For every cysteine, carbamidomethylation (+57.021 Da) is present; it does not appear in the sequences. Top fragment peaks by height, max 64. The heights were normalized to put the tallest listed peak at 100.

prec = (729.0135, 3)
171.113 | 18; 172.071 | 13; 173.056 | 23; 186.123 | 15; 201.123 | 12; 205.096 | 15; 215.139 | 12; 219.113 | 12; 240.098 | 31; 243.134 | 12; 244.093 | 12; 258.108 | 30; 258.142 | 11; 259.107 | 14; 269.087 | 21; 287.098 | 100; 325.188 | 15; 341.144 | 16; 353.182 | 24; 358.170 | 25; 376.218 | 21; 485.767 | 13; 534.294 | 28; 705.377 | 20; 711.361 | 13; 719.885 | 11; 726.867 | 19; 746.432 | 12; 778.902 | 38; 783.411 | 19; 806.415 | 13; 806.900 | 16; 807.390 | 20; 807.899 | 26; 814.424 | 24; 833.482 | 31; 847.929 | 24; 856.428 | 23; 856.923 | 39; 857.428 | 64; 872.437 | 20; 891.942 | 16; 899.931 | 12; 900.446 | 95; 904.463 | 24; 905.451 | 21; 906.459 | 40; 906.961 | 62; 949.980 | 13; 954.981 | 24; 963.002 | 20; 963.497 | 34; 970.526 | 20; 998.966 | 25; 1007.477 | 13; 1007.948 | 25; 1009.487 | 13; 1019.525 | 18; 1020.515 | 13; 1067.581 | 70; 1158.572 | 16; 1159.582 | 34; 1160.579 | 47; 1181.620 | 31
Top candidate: DGNVGDAFDINPHSGSIITQK 0.90
Mods: none
Elemental formula: C93H145N27O34
Error: -11.9 ppm
Explained intensity: 36%
Backbone bonds with an ion: 11 of 20
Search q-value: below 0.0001
Observed mass: 2184.019 Da
Order taken from the database: D1-G2, G5-D6, D9-I10, H13-S14, G15-I18, T19-K21
Marked peaks:
mz,ion
173.056,b2
244.093,int(GDA)
258.142,y2-NH3
269.087,b3-H2O
287.098,b3
325.188,int(INP)
376.218,y3
485.767,y9²⁺
534.294,y10²⁺
705.377,y13²⁺
746.432,y7
778.902,y14²⁺
814.424,y15²⁺
891.942,y17-NH3²⁺
900.446,y17²⁺
949.980,y18²⁺
970.526,y9
1067.581,y10
1181.620,y11

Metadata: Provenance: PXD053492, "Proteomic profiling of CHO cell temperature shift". Taxonomy: Cricetulus griseus. Experimental condition: strain: CHO-K1 (monoclonal antibody producing); material: cells; medium: SFM-II; treatment: temperature shift to 31 °C. The sample was digested using trypsin. Instrument: Orbitrap Eclipse; fragmentation: HCD.